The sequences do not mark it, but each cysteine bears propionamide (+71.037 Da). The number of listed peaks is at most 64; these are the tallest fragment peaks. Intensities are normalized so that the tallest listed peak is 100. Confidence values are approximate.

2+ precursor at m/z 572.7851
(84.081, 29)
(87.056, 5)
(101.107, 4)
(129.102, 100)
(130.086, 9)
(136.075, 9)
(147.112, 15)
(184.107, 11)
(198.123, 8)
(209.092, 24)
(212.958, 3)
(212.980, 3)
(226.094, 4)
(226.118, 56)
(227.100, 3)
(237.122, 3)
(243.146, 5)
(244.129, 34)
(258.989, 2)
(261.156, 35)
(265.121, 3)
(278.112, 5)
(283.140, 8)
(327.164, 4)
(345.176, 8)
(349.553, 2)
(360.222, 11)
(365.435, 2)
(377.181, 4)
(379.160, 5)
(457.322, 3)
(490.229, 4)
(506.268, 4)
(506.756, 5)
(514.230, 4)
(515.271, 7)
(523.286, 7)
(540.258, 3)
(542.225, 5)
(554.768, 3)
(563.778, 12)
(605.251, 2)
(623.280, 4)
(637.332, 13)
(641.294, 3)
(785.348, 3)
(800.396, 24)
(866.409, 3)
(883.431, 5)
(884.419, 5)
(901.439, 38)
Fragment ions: y1 +K = 147.112, y2 +N = 261.156, y3 +V = 360.222, y4 +Y = 523.286, y5 +N = 637.332, y6 +Y = 800.396, y7 +T = 901.439, y8(2+) +K = 515.271, b2 +DK = 244.129, b3 +T = 345.176, b6 +YNY = 785.348, b7 +V = 884.419, y1-H2O = 129.102, y1-NH3 = 130.086, y2-H2O = 243.146, y4-NH3 = 506.268, y7-H2O = 883.431, y8-NH3(2+) = 506.756, b2-H2O = 226.118, b2-NH3 = 227.100, b3-H2O = 327.164, b4-H2O = 490.229, b5-NH3 = 605.251, b7-H2O = 866.409, prec-H2O(2+) = 563.778, internal-YN = 278.112, internal-NYV = 377.181, internal-TYN = 379.160, internal-TYNY = 542.225, K-NH3 immonium = 84.081, N immonium = 87.056, K immonium = 101.107, Y immonium = 136.075
Best candidate: DKTYNYVNK [0.99]
Modifications: none | Theoretical neutral mass: 1143.5560 Da | Error: -0.3 ppm | Explained intensity: 84% | Backbone bonds with an ion: 8 of 8 | Protein: NPC intracellular cholesterol transporter 2 (NPC2, P79345) | Protein positions: 104-112 | Order not fixed by the main ion series: none

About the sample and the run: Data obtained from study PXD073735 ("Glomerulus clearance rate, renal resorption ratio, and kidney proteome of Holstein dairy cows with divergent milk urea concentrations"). The material is from Bos taurus. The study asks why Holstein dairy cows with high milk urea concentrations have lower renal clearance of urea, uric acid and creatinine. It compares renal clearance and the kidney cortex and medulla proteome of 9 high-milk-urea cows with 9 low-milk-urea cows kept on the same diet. Sample details: strain: German Holstein; material: kidney cortex and medulla; medium: total mixed ration, 15% crude protein. Proteins were digested with trypsin. The mass spectrometer was Q Exactive HF.